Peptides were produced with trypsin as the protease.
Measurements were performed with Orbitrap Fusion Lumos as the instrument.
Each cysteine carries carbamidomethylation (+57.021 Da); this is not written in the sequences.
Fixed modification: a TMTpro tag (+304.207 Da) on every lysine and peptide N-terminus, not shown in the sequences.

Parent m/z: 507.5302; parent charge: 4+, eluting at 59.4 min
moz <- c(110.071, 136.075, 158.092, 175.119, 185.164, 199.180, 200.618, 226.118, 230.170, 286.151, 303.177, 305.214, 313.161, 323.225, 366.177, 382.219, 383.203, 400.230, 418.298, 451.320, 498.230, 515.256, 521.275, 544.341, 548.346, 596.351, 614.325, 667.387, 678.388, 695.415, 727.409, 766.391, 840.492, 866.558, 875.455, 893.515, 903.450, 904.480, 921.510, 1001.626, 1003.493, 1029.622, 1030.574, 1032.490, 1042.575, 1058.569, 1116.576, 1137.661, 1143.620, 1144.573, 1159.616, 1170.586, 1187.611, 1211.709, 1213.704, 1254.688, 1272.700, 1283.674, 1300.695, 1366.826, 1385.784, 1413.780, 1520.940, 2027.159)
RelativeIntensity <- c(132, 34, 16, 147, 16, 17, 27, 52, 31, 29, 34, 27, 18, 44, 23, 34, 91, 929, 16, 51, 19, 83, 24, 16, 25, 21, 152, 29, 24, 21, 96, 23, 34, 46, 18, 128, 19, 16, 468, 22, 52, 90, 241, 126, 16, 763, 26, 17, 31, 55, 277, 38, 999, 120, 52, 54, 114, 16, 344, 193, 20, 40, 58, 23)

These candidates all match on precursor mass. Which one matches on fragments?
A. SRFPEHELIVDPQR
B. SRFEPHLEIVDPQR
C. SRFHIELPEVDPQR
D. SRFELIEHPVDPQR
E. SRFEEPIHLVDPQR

A, namely SRFPEHELIVDPQR. In terms of matched b and y ions, the counts are 15 for A, 13 for B, 9 for C, 9 for D and 11 for E.

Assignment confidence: near certain, 99%
Annotated peaks: 175.119: y1 | 303.177: y2 | 400.230: y3 | 200.618: y3(2+) | 515.256: y4 | 614.325: y5 | 727.409: y6 | 840.492: y7 | 548.346: b2 | 695.415: b3 | 921.510: b5 | 1058.569: b6 | 1187.611: b7 | 1300.695: b8 | 1413.780: b9 | 158.092: y1-NH3 | 286.151: y2-NH3 | 382.219: y3-H2O | 383.203: y3-NH3 | 498.230: y4-NH3 | 678.388: b3-NH3 | 904.480: b5-NH3 | 521.275: b6-NH3(2+) | 1170.586: b7-NH3 | 1283.674: b8-NH3 | 893.515: a5 | 1030.574: a6 | 1159.616: a7 | 1272.700: a8 | 1385.784: a9 | 226.118: int PQ | 110.071: imm(H) | 305.214: intact tag